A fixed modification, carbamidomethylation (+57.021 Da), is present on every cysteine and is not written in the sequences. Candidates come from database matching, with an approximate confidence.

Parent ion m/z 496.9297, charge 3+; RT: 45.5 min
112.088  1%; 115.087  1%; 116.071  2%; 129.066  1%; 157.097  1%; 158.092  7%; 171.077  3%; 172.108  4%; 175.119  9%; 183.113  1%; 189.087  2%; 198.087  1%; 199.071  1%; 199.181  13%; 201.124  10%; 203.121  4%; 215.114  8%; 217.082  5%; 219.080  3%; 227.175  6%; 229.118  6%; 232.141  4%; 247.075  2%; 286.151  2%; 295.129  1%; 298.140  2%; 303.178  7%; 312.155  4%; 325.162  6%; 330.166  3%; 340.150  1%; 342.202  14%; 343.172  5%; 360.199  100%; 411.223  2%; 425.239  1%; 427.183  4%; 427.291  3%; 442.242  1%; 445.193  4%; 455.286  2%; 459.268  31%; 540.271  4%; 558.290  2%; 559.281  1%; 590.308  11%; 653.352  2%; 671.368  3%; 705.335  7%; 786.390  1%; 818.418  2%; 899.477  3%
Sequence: LLDISELDMVGAGR
Confidence: near certain, 99%
Formula: C63H109N17O22S | Precursor error: +1.3 ppm | Share of listed intensity explained: 87% | Bond coverage: 11 of 13 | From protein: Negative elongation factor A (NELFA, Q9H3P2) | Location: 256-269 | Protein's organism: Homo sapiens | Precursor neutral mass: 1487.767 Da
Labelled peaks:
112.088  1% "Imm-R-NH3"; 115.087  1% "?"; 116.071  2% "?"; 129.066  1% "internal GA"; 157.097  1% "internal VG"; 158.092  7% "y(1)-NH3+"; 171.077  3% "?"; 172.108  4% "?"; 175.119  9% "y(1)+"; 183.113  1% "internal IS-H2O"; 189.087  2% "internal SE-CO"; 198.087  1% "?"; 199.071  1% "internal SE-H2O"; 199.181  13% "a(2)+"; 201.124  10% "internal IS"; 203.121  4% "?"; 215.114  8% "y(2)-NH3+"; 217.082  5% "internal SE"; 219.080  3% "internal DM-CO"; 227.175  6% "b(2)+"; 229.118  6% "internal LD"; 232.141  4% "y(2)+"; 247.075  2% "internal DM"; 286.151  2% "y(3)-NH3+"; 295.129  1% "?"; 298.140  2% "?"; 303.178  7% "y(3)+"; 312.155  4% "internal ISE-H2O"; 325.162  6% "?"; 330.166  3% "internal ISE"; 340.150  1% "?"; 342.202  14% "b(3)+"; 343.172  5% "y(4)-NH3+"; 360.199  100% "y(4)+"; 411.223  2% "?"; 425.239  1% "?"; 427.183  4% "?"; 427.291  3% "a(4)+"; 442.242  1% "y(5)-NH3+"; 445.193  4% "internal DISE"; 455.286  2% "b(4)+"; 459.268  31% "y(5)+"; 540.271  4% "?"; 558.290  2% "?"; 559.281  1% "?"; 590.308  11% "y(6)+"; 653.352  2% "b(6)-H2O+"; 671.368  3% "b(6)+"; 705.335  7% "y(7)+"; 786.390  1% "?"; 818.418  2% "y(8)+"; 899.477  3% "b(8)+"

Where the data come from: Sample origin: Homo sapiens. Proteolysis was carried out with trypsin. Fragmentation = HCD.